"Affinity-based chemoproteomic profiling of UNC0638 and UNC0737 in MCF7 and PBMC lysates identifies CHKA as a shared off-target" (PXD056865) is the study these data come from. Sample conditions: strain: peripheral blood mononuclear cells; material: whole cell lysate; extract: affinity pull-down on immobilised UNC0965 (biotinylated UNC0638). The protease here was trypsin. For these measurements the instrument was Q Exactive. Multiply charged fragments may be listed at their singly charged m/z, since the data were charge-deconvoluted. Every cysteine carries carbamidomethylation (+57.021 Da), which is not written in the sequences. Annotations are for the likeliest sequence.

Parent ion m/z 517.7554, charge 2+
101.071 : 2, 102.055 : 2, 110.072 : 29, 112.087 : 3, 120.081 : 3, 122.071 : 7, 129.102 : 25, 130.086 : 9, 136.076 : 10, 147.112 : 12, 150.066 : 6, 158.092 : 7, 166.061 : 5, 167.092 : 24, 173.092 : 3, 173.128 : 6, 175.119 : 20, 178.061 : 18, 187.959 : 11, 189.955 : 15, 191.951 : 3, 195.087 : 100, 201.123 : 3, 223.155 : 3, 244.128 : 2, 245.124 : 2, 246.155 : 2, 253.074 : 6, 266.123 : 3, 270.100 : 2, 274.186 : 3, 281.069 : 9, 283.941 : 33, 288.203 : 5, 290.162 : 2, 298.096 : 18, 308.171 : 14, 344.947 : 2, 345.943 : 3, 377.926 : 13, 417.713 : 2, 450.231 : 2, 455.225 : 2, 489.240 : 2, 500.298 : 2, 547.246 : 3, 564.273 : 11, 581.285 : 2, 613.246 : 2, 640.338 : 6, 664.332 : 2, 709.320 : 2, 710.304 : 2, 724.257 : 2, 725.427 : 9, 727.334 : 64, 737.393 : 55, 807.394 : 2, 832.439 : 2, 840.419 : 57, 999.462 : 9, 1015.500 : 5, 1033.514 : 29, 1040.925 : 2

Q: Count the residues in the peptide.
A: 9 residues in total.

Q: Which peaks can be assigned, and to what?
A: imm(H) 110.072, imm(R-17) 112.087, imm(Y) 136.076, y1-17 158.092, a2 167.092, y1 175.119, b2 195.087, y2-17 245.124, b3-18 290.162, b3 308.171, y4 450.231, y8^2 489.240, y5-17 547.246, y5 564.273, y6-18 709.320, y6-17 710.304, y6 727.334, y7 840.419

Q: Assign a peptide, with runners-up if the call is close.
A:
1. GHIYNSTSR, confident, 99%

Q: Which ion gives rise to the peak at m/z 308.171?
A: You are looking at b3 at m/z 308.171, which corresponds to the first 3 residues (GHI), charge 1+.

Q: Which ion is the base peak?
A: m/z 195.087 is identified as b2, representing the first 2 residues (GH), charge 1+.